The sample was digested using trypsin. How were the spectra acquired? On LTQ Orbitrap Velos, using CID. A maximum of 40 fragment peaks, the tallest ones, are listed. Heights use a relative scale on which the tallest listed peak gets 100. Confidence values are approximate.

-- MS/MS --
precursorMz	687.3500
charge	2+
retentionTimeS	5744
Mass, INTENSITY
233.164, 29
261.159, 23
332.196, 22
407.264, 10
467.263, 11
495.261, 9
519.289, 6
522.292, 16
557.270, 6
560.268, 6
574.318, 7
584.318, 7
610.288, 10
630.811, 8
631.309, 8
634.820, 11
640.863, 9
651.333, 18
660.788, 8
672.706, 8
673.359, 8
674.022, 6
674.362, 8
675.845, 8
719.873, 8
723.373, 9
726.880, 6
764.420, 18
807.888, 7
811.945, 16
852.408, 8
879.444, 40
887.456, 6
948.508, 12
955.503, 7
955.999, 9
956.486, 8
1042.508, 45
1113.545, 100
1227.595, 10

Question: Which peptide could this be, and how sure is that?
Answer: LFAYDLEDFIK
Certainty: almost certain

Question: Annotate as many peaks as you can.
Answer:
1113.545 → y9
1042.508 → y8
879.444 → y7
233.164 → a2
261.159 → b2
332.196 → b3
651.333 → y5
764.420 → y6
522.292 → y4
467.263 → a4
1227.595 → b10
407.264 → y3
610.288 → b5
495.261 → b4
723.373 → b6
631.309 → y10^2+i
852.408 → b7
630.811 → y10^2
557.270 → y9^2

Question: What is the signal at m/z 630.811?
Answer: The ion at m/z 630.811 is y10^2, corresponding to the last 10 residues (FAYDLEDFIK), charge 2+.